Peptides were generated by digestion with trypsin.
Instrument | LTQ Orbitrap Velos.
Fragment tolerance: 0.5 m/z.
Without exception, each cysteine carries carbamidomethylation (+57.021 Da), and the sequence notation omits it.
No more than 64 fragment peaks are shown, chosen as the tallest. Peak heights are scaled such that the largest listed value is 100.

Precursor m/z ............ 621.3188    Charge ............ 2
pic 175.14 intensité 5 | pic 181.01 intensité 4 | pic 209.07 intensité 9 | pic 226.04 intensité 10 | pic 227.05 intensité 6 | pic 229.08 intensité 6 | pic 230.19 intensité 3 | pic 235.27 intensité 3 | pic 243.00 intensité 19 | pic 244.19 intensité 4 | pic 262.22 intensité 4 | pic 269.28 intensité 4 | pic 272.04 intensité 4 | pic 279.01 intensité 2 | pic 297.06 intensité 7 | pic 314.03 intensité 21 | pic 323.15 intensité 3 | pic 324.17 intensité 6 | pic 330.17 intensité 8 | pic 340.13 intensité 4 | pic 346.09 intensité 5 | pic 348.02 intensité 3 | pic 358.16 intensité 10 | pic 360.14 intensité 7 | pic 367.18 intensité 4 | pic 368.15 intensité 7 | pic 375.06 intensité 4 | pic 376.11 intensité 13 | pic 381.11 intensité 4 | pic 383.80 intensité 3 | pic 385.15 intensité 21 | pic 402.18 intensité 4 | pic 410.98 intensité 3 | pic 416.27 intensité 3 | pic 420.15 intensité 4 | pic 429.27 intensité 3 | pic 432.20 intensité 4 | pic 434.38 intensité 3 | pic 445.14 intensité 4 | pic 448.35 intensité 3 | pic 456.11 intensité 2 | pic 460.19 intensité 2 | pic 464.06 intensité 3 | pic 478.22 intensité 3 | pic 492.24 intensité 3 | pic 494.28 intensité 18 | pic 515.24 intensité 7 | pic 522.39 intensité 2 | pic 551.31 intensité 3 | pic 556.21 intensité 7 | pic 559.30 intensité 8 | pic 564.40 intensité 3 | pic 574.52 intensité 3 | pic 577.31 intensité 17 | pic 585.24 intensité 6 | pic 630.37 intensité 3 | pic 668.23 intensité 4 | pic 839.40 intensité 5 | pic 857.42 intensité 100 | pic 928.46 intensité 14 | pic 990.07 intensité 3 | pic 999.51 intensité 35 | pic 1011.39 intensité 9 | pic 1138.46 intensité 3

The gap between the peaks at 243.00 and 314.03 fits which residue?
They sit 71.03 apart, and that matches alanine (A) (residue mass 71.04).

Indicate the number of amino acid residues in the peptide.
The peptide is 12 residues long.

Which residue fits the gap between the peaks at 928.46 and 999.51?
gap=71.05; residue=alanine (A); residue mass=71.04

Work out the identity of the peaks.
mz,ion
175.14,y1 +R
857.42,y8
429.27,y8^2
928.46,y9 +A
999.51,y10 +A
564.40,y11^2 +Q
243.00,b2 +NQ
314.03,b3 +A
385.15,b4 +A
358.16,y3-NH3
226.04,b2-NH3
297.06,b3-NH3
367.18,b4-H2O
368.15,b4-NH3

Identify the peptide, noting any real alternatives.
NQAAPAEGQTVR
Match probability: 99%

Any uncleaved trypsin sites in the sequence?
None were missed.

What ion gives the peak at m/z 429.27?
Ion: y8^2. m/z: 429.27. Corresponds to the last 8 residues (PAEGQTVR), charge 2+.

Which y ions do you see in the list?
y1, y8, y9, y10 and y11.